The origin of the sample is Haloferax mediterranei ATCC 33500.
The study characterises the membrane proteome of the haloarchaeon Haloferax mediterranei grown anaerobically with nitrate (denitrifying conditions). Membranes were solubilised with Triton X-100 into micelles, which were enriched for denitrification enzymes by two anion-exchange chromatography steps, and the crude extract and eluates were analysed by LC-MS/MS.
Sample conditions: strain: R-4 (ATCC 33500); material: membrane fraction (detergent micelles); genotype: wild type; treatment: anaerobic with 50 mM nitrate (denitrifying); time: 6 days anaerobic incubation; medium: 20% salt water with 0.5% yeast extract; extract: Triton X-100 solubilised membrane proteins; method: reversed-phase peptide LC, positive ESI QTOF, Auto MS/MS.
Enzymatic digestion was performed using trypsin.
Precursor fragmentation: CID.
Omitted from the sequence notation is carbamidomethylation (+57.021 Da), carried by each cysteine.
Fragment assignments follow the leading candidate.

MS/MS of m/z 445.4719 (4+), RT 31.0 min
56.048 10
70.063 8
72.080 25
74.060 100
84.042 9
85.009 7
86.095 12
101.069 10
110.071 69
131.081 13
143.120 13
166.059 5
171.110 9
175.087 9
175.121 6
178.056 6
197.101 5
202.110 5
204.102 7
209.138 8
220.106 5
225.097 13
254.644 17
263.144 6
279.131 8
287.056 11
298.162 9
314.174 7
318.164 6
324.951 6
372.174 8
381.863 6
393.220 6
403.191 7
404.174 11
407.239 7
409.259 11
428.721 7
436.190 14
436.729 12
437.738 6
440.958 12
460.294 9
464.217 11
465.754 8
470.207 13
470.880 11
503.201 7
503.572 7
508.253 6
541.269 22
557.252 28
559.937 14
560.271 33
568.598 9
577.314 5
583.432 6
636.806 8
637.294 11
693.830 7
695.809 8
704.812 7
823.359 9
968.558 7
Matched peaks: 70.063 is imm(P), 72.080 is imm(V), 74.060 is a1, 86.095 is imm(L/I), 101.069 is imm(Q), 110.071 is imm(H), 131.081 is a2, 171.110 is int. GL, 175.121 is y1, 197.101 is int. HS-CO, 225.097 is int. HS, 254.644 is b5(2+), 298.162 is b6(2+), 393.220 is y3, 407.239 is int. GLVH, 440.958 is parent-H2O(4+), 470.207 is y13(3+), 508.253 is y4, 557.252 is y10(2+), 559.937 is y16(3+), 577.314 is b6-H2O, 637.294 is y5, 693.830 is b14(2+), 695.809 is y13-H2O(2+), 704.812 is y13(2+)
Sequence: TGLVHSAPGHGQEDFAR
Est. probability: 99%
Lower-ranked matches: none found
Mods: none
Chemical formula: C76H115N25O25
Monoisotopic mass: 1777.8496 Da
Error: +5.0 ppm
Share of listed intensity explained: 54%
Protein match: Isoleucine--tRNA ligase (ileS, M0J5W5)
Organism: Haloferax mediterranei
Neutral mass: 1777.858 Da
Stretches of unproven order: G2-V4, P8-Q12, F15-A16